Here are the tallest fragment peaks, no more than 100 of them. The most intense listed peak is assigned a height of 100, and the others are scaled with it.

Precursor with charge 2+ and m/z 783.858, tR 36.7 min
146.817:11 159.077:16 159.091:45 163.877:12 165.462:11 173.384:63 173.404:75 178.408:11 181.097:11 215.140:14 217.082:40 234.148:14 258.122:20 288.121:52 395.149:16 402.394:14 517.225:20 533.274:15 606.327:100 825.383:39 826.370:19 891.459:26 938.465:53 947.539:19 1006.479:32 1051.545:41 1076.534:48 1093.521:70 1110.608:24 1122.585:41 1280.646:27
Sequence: TDAWSDGLDPFQSK (firm)
Modified residues: none; Molecular formula: C69H99N17O25; Calculated mass: 1565.6998 Da; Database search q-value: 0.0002; Species: Ferrimicrobium acidiphilum; Precursor neutral mass: 1565.701 Da
Peak annotations: immonium W = 159.091; b2 = 217.082; y2 = 234.148; b3 = 288.121; y5 = 606.327; y8 = 891.459; y9 = 1006.479; y10 = 1093.521

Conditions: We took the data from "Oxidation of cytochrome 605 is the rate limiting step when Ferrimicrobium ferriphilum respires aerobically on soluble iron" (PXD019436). Sample from Ferrimicrobium acidiphilum DSM 19497. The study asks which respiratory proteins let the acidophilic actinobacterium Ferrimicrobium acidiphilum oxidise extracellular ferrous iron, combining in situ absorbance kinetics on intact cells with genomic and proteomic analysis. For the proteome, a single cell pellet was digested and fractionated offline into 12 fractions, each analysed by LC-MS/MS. Sample details: run type: fraction series; strain: DSM 19497; material: cells; fraction: basic reverse phase fraction 08. The proteins were cleaved with trypsin. Data were collected with HCD fragmentation on Orbitrap Fusion.